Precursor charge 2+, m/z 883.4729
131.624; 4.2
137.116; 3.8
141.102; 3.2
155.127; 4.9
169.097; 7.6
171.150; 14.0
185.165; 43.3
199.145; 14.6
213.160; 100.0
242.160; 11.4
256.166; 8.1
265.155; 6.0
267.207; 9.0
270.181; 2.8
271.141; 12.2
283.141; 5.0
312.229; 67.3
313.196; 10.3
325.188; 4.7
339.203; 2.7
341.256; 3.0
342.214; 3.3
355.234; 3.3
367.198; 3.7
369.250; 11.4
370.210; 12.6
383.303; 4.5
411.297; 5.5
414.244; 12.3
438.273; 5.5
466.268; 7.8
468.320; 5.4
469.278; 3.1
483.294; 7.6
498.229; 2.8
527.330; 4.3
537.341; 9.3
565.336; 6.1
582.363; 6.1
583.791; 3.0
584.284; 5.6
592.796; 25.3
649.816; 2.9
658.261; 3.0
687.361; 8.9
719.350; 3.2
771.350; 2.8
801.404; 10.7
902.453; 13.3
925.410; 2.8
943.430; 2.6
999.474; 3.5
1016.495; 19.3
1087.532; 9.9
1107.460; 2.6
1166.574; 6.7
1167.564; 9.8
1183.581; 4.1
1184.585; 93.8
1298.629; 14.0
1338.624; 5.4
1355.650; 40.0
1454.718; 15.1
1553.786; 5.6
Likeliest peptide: VIVVGNPANTNC[Carbamidomethyl]LTASK[Label:13C(6)15N(2)]
ID confidence: 99%
Monoisotopic mass: 1764.9284 Da; Mass error: +1.6 ppm; Share of listed intensity explained: 88%; Bonds covered: 15 of 16; From protein: Malate dehydrogenase, cytoplasmic (MDH1, P40925); Protein's organism: Homo sapiens; Residues the ladder does not order: V1-I2
Annotation: b2 (213.160), y11 (1184.585), b3 (312.229), a2 (185.165), y13 (1355.650), y11++ (592.796), y9 (1016.495), y14 (1454.718), VV internal (199.145), y12 (1298.629), VV-CO internal (171.150), y8 (902.453), VVGN internal (370.210), y4 (414.244), VGN internal (271.141), y2 (242.160), IVVG internal (369.250), y7 (801.404), y3 (313.196), y10 (1087.532), y11-NH3 (1167.564), y6 (687.361), VVG internal (256.166), PA internal (169.097), y11-H2O (1166.574), b6 (582.363), b6-NH3 (565.336), y15 (1553.786), y11-NH3++ (584.284), b4 (411.297), y13-NH3 (1338.624), b5 (468.320), NPA internal (283.141), y1 (155.127), a4 (383.303), y5 (527.330), y1-H2O (137.116), y9-NH3 (999.474), PA-CO internal (141.102), y14-NH3++ (719.350), y11-H2O++ (583.791), PANTNC[Carbamidomethyl] internal (658.261), y12++ (649.816), PANTN internal (498.229)

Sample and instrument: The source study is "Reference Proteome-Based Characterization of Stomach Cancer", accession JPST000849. Sample: Homo sapiens. Protease for the digest: trypsin. Instrument and fragmentation method: Q Exactive, HCD.